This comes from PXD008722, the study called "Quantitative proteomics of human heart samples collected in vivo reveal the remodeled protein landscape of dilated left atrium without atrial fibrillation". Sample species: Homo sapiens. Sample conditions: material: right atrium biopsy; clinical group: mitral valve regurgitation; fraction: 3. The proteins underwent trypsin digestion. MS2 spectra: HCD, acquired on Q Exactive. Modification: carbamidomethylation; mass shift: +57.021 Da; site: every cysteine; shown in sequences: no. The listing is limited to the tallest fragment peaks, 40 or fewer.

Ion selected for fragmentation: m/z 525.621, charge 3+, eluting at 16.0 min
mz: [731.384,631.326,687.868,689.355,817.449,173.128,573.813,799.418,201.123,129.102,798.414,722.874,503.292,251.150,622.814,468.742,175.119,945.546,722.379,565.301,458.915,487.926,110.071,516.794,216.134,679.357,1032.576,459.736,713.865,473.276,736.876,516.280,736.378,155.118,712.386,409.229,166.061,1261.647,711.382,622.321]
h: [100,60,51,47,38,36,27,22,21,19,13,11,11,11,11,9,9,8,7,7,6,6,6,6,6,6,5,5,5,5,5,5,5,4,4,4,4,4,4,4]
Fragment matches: 175.119 y1 +R; 503.292 y4 +SQL; 689.355 y6 +GE; 817.449 y7 +K; 409.229 y7(2+); 945.546 y8 +K; 473.276 y8(2+); 1032.576 y9 +S; 516.794 y9(2+); 573.813 y10(2+) +N; 1261.647 y11 +D; 631.326 y11(2+); 687.868 y12(2+) +I; 458.915 y12(3+); 731.384 y13(2+) +S; 487.926 y13(3+); 201.123 b2 +LS; 565.301 y10-17(2+); 622.321 y11-18(2+); 622.814 y11-17(2+); 679.357 y12-17(2+); 722.379 y13-18(2+); 722.874 y13-17(2+); 173.128 a2; 216.134 internal SK
Likeliest peptide: LSIDNSKKGESQLR
Reliability: 99%
Elemental formula: C65H115N21O24 | Calculated monoisotopic mass: 1573.8424 Da | Explained intensity: 80% | Protein match: Titin (TTN, Q8WZ42) | Taxon: Homo sapiens | Precursor neutral mass: 1573.841 Da